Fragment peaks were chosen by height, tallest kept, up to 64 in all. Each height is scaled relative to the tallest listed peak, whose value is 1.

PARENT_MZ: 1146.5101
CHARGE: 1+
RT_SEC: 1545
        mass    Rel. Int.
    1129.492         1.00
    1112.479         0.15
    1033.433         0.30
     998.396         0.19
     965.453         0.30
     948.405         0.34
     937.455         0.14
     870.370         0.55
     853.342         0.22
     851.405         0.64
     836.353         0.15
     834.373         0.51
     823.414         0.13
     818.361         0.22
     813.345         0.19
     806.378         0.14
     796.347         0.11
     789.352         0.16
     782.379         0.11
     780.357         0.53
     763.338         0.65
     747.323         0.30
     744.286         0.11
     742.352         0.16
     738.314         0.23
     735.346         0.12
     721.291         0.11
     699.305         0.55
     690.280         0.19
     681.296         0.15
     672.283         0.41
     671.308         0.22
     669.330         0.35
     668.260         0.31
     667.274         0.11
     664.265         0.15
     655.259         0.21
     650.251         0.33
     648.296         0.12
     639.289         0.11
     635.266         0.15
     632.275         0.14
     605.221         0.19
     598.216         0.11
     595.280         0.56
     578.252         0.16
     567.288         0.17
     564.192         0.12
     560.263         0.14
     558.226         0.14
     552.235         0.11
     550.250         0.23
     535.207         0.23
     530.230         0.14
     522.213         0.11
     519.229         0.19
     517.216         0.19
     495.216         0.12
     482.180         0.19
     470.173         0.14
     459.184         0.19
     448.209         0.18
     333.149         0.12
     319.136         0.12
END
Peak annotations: y4 495.216, y5 +G 552.235, y6 +F 699.305, y7 +N 813.345, y8 +G 870.370, y9 +Y 1033.433, b4 448.209, b5 +F 595.280, b7 +GQ 780.357, b8 +A 851.405, b9 +N 965.453, y5-NH3 535.207, y8-NH3 853.342, b5-NH3 578.252, b6-NH3 635.266, b7-NH3 763.338, b8-NH3 834.373, b9-NH3 948.405, a5 567.288, a8 823.414, a9 937.455, p-NH3 1129.492, internal GNF 319.136, internal FGQ 333.149
Best candidate: IYGNFGQANY
Conf.: 99%
Molecular formula: C53H71N13O16 | Calculated monoisotopic mass: 1145.5142 Da | Mass error: -9.9 ppm | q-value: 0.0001 | Protein: Peroxisomal multifunctional enzyme type 2 (HSD17B4, P51659) | Protein positions: 155-164 | Species: Homo sapiens | Order taken from the database: none

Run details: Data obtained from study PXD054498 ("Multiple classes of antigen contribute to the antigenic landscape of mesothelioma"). The sample was prepared from Homo sapiens. Sample conditions: material: pleural effusion cells; clinical group: epithelioid malignant pleural mesothelioma; extract: HLA class I peptides (W6/32 immunoprecipitation). These are peptides measured without any protease digest. Acquisition instrument: Bruker Daltonics timsTOF series.